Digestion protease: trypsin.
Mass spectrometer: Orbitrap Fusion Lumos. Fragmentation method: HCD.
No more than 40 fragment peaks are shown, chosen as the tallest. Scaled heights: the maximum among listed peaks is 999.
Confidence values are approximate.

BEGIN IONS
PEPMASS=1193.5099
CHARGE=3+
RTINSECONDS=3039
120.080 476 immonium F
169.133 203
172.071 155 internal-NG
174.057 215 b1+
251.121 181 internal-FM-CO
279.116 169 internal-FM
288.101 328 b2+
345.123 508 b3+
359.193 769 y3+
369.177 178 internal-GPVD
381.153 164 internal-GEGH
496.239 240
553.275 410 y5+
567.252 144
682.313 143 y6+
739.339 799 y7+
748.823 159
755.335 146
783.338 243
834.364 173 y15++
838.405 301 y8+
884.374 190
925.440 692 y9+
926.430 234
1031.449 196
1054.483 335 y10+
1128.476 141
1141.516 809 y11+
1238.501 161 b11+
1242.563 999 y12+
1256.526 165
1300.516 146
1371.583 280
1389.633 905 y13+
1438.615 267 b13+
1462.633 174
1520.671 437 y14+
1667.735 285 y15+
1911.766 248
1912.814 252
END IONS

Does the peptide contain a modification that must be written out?
The answer is yes: acetylation on the N-terminus and carbamidomethylation on C9.

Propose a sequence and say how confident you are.
* [Acetyl]-MNGPVDGLC[Carbamidomethyl]DHSLSEEGAFMFTSESVGEGHPDK	near certain